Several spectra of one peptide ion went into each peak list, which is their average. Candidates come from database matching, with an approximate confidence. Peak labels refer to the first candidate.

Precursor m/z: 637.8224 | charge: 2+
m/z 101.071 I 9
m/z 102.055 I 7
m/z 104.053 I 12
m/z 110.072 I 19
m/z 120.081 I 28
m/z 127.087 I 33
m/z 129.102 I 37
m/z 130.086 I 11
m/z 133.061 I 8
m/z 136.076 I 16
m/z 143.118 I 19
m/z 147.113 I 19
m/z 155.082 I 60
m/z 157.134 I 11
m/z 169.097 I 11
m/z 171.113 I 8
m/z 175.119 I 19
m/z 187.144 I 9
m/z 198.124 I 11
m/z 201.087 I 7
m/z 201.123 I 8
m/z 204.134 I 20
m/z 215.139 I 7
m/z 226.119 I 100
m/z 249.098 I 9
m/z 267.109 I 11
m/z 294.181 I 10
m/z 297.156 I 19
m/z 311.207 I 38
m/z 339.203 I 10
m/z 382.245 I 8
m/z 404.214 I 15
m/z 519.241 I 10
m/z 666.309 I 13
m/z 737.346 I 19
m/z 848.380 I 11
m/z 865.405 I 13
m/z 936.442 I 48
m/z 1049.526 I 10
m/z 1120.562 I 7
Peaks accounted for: 101.07 = Imm-Q; 102.06 = Imm-E; 120.08 = Imm-F; 127.09 = a2+; 129.10 = y1-H2O+; 130.09 = y1-NH3+; 147.11 = y1+; 155.08 = b2+; 169.10 = internal PA; 198.12 = a3+; 201.09 = internal AE; 204.13 = y2+; 226.12 = b3+; 311.21 = a4+; 339.20 = b4+; 404.21 = y4+; 519.24 = y5+; 666.31 = y6+; 737.35 = y7+; 848.38 = y8-NH3+; 865.41 = y8+; 936.44 = y9+; 1049.53 = y10+; 1120.56 = y11+
Interpretation: GPAIAQAFDAEGK
Confidence: confident
Modifications: none; Intensity explained: 74%; Cleavages seen: 10 of 12; From protein: Glycine--tRNA ligase beta subunit (glyS, P00961); Species: Escherichia coli; Order not fixed by the main ion series: G1-P2, A10-E11

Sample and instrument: The biological material was derived from Escherichia coli. The data were collected using HCD fragmentation.